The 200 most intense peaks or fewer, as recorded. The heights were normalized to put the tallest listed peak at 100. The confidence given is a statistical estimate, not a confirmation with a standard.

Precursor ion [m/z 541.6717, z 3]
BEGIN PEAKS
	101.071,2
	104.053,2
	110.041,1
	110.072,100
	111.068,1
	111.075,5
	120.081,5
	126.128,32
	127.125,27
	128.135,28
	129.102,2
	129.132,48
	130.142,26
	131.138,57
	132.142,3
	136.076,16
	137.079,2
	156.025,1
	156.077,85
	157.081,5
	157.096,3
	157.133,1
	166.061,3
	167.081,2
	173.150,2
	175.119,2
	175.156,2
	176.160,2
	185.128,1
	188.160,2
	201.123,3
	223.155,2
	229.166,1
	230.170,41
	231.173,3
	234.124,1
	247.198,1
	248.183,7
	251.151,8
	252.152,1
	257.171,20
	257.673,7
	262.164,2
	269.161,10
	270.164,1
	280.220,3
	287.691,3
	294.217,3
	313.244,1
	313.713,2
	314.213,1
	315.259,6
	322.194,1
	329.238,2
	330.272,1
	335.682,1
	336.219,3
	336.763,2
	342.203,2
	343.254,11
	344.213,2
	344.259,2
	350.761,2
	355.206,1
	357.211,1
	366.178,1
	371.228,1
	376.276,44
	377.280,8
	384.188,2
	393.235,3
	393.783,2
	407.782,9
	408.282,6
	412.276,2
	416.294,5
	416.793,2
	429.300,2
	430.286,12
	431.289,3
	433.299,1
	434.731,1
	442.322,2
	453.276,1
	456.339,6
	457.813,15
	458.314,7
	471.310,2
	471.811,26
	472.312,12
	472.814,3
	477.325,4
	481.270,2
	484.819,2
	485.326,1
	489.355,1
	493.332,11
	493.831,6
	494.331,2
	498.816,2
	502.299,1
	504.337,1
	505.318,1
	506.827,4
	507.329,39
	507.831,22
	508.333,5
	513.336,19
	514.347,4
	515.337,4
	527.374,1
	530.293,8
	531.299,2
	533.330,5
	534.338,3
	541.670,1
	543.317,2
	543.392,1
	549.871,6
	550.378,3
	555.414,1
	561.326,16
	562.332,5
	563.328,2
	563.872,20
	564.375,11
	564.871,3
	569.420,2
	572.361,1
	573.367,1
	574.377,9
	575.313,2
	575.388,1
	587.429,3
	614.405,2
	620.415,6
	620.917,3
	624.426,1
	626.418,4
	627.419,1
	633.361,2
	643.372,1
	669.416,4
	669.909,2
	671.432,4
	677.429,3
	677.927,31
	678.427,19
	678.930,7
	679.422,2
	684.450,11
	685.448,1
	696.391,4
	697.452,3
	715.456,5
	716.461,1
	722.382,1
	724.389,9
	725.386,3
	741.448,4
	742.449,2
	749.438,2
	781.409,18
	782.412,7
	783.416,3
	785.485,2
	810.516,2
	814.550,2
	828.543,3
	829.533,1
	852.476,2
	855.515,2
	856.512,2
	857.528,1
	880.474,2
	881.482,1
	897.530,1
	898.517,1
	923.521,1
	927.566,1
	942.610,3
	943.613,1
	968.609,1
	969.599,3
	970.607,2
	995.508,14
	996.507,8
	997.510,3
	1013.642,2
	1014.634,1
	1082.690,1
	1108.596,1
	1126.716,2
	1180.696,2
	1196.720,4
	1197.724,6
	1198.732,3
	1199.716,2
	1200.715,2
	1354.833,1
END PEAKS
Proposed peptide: (tmt)-K(tmt)LNQALLDLH
Certainty: 99%
Runners-up: none close
Modifications: a TMT 6/10/11-plex tag on the N-terminus and a TMT 6/10/11-plex tag on K1
Molecular formula: C68[13C]8H129N17[15N]2O19
Theoretical neutral mass: 1621.9921 Da
Explained intensity: 57%
Bond coverage: 9 of 9
From protein: Ferritin light chain (FTL, P02792)
Ions assigned: y1+ +H = 156.08; y2+ +L = 269.16; y3+ +D = 384.19; b1+ +(tmt)-K(tmt) = 587.43; b1++ = 294.22; b2++ +L = 350.76; b3+ +N = 814.55; b3++ = 407.78; b4+ +Q = 942.61; b4++ = 471.81; b5+ +A = 1013.64; b5++ = 507.33; b6++ +L = 563.87; b7++ +L = 620.42; b8+ +D = 1354.83; b8++ = 677.93; y2-H2O+ = 251.15; y3-H2O+ = 366.18; b5-NH3++ = 498.82; b8-NH3++ = 669.42; p+++ = 541.67; int AL-CO = 157.13; int AL = 185.13; int LLD = 342.20; imm Q = 101.07; imm H = 110.07; cleaved tag = 230.17; tag reporter = 126.13; tag reporter = 127.13; tag reporter = 128.14; tag reporter = 129.13; tag reporter = 130.14; tag reporter = 131.14; imm H isotope = 111.08; tag reporter isotope = 132.14; y1+ isotope = 157.08; cleaved tag isotope = 231.17; y2-H2O+ isotope = 252.15; y2+ isotope = 270.16; b3++ isotope = 408.28; b4++ isotope = 472.31; b4++ 2nd isotope = 472.81; b5++ isotope = 507.83; b5++ 2nd isotope = 508.33; b6++ isotope = 564.38; b6++ 2nd isotope = 564.87; b7++ isotope = 620.92; b8++ isotope = 678.43; b8++ 2nd isotope = 678.93; b4+ isotope = 943.61

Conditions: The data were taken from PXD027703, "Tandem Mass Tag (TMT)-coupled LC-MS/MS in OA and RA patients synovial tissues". Material from Homo sapiens was analysed. Conditions of this sample: run type: fraction series; material: synovial tissue; mixed groups: rheumatoid arthritis pools and osteoarthritis pools; extract: high pH reversed-phase peptide fraction. Digestion protease: trypsin. Fragment spectra were generated by HCD and measured on Q Exactive.